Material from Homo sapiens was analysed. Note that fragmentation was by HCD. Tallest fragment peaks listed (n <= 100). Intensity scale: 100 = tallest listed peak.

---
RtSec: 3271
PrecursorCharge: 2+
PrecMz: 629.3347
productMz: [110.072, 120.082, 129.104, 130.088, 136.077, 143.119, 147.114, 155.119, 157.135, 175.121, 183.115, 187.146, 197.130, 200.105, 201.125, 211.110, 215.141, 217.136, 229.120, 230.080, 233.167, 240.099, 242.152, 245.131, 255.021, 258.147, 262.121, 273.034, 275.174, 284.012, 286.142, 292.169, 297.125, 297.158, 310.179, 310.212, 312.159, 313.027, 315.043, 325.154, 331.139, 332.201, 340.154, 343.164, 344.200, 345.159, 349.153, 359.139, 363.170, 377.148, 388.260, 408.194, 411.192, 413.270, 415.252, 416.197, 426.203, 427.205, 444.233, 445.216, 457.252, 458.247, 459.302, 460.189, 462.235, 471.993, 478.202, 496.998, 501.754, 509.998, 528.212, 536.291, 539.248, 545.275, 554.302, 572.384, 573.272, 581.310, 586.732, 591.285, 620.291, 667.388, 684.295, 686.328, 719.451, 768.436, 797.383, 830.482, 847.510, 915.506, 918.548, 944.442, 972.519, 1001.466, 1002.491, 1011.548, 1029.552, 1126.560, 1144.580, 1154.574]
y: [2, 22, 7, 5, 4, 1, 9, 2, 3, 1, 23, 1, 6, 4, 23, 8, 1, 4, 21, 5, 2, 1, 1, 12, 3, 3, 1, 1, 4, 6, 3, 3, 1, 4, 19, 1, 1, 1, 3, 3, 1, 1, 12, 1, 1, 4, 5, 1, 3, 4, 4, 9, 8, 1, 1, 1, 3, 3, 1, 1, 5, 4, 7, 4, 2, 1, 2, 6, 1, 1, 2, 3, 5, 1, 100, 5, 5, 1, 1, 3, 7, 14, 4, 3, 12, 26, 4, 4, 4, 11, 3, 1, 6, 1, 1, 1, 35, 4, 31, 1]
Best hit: IDGGFTLPFYK
Posterior probability: 0.99
Modifications: none | Molecular formula: C62H88N12O16 | Calculated mass: 1256.6441 Da | Precursor mass error: +8.5 ppm | Cleavages seen: 10 of 10 | Source protein: E3 ubiquitin-protein ligase SMURF2 (SMURF2, Q9HAU4) | Location: 500-510 | Organism: Homo sapiens | Order not shown by the fragments: none
What each peak is: y1 = 147.114, y2 = 310.179, y3 = 457.252, y4 = 554.302, y5 = 667.388, y6 = 768.436, y7 = 915.506, y8 = 972.519, y9 = 1029.552, y10 = 1144.580, b2 = 229.120, b3 = 286.142, b4 = 343.164, b6 = 591.285, y1-H2O = 129.104, y1-NH3 = 130.088, y2-H2O = 292.169, y4-H2O = 536.291, y9-H2O = 1011.548, y10-H2O = 1126.560, b2-H2O = 211.110, b4-H2O = 325.154, b6-H2O = 573.272, a2 = 201.125, a3 = 258.147, internal-TL-CO = 187.146, internal-TL-H2O = 197.130, internal-TL = 215.141, internal-PF-CO = 217.136, internal-DGG = 230.080, internal-PF = 245.131, internal-GGF = 262.121, internal-GGFT = 363.170, internal-DGGF = 377.148, internal-PFY = 408.194, imm(F) = 120.082, imm(Y) = 136.077